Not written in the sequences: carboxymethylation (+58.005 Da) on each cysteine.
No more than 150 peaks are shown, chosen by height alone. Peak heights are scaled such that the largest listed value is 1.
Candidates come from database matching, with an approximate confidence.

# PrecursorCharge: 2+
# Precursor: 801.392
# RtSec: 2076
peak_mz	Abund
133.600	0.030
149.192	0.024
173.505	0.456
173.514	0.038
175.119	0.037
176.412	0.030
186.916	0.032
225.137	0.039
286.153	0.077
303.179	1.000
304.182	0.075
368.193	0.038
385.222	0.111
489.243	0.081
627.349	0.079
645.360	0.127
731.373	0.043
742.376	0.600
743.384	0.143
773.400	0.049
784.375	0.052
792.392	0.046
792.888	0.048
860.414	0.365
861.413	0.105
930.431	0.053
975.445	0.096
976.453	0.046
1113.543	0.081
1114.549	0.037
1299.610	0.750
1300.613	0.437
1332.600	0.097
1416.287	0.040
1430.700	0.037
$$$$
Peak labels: 175.119 [y1], 286.153 [y2-NH3], 303.179 [y2], 304.182 [y2 isotope], 368.193 [b3-NH3], 385.222 [b3], 489.243 [y4], 627.349 [b5], 731.373 [y6], 742.376 [b6], 743.384 [b6 isotope], 792.392 [prec-H2O++], 792.888 [prec-NH3++], 860.414 [y7], 861.413 [y7 isotope], 975.445 [y8], 976.453 [y8 isotope], 1113.543 [b9], 1114.549 [b9 isotope], 1299.610 [b11], 1300.613 [b11 isotope], 1332.600 [y11]
Shortlist:
* IRDLEN(deam)ELEADQR (confident, 99%)
Modified residues: deamidation on N6
Theoretical neutral mass: 1600.7693 Da
Intensity explained: 81%
Bond coverage: 8 of 12
Protein: Paramyosin (MEDL_24660, A0A8S3RM96)
Location: 746-758
Taxon: Mytilus edulis
Measured neutral mass: 1600.769 Da
Residues the ladder does not order: I1-R2, L4-E5, L8-E9, A10-D11

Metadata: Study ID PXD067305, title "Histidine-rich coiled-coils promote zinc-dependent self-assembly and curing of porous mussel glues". The sample under study is from Mytilus edulis. The proteins had been digested by trypsin. The instrument in this experiment was Orbitrap Fusion.